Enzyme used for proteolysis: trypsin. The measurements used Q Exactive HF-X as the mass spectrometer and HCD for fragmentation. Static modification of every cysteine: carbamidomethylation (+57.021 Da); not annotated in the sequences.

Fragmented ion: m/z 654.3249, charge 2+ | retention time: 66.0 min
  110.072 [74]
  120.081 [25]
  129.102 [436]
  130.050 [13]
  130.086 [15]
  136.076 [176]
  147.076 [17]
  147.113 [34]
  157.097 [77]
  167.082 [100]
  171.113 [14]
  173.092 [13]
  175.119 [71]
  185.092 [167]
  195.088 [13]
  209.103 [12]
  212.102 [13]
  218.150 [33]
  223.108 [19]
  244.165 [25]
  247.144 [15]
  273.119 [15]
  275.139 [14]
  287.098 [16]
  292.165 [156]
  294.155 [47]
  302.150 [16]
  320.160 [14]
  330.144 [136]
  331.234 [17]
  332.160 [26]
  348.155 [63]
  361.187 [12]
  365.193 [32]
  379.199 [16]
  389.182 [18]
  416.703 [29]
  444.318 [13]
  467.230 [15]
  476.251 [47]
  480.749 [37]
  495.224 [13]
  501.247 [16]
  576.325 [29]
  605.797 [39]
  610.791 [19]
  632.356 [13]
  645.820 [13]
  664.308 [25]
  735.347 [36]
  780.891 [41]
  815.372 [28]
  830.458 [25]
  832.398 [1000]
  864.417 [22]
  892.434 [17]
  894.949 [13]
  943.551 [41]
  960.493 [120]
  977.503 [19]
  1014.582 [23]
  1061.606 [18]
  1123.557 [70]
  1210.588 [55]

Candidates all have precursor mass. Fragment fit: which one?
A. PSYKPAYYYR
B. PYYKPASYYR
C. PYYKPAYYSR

Answer: A (PSYKPAYYYR).

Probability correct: 0.99
Ions assigned:
ion	m/z
y6	832.398
immonium Y	136.076
b2	185.092
internal YK	292.165
b3-H2O	330.144
y7	960.493
b2-H2O	167.082
a2	157.097
y1	175.119
y8	1123.557
b3	348.155
y9	1210.588
b4	476.251
y9++	605.797
y7++	480.749
y5	735.347
y6++	416.703
y6-NH3	815.372
internal PAY	332.160
y4	664.308
internal SYK	379.199
y3	501.247
a3	320.160
internal PAYY	495.224
internal SYK-H2O	361.187